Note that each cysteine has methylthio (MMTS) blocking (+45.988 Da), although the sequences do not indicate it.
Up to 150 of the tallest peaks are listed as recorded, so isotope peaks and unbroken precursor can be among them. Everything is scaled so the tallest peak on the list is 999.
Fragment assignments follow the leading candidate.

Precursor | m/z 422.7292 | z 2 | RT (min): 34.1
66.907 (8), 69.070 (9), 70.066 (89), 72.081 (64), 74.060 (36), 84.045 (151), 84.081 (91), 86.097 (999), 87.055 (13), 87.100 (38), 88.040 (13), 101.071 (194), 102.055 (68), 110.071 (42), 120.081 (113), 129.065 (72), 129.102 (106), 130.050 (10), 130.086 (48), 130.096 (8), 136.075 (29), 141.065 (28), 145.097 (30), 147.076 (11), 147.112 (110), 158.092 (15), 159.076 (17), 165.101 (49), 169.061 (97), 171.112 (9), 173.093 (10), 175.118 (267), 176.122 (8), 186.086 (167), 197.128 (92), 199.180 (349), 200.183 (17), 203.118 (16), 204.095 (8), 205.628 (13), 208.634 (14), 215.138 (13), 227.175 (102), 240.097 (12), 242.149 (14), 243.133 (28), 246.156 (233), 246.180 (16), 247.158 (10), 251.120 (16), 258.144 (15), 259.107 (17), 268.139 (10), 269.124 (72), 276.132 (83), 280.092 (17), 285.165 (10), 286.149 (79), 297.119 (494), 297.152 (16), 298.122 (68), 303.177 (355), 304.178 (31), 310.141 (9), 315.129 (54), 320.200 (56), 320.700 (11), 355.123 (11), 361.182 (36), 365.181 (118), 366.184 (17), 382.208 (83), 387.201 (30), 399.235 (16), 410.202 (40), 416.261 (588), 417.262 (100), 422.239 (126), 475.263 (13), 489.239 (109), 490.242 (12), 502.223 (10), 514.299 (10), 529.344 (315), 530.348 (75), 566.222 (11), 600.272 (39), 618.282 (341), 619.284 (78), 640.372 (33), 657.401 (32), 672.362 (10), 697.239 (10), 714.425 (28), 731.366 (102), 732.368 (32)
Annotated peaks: y1 +R at 175.118; y2 +A at 246.156; y3 +D at 361.182; y4 +Q at 489.239; y5 +E at 618.282; y6 +L at 731.366; b2 +LL at 227.175; y1-17 at 158.092; y5-18 at 600.272; a2 at 199.180; QDA internal at 315.129; imm E-18 at 84.045; imm L/I at 86.097; imm D at 88.040; imm Q at 101.071; imm E at 102.055; imm L/I M+1 at 87.100; y1 M+1 at 176.122; a2 M+1 at 200.183; y2 M+1 at 247.158; y4 M+1 at 490.242; y5 M+1 at 619.284; y6 M+1 at 732.368
Sequence: LLEQDAR (99%)
Mods: none
Formula: C35H61N11O13
Precursor error: -1.4 ppm
Share of listed intensity explained: 42%
Bond coverage: 6 of 6
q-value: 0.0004
Protein match: Geranylgeranyl transferase type-2 subunit alpha (BET4, Q00618)
Position in protein: 134-140
Species: Saccharomyces cerevisiae
Stretches of unproven order: none

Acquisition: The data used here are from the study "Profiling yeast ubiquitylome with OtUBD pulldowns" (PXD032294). The biological source of the sample is Saccharomyces cerevisiae. Conditions of this sample: material: whole cell lysate, affinity pulldown eluate; medium: YPD; time: mid-exponential phase. Proteolysis: trypsin. The mass spectrometer was Q Exactive.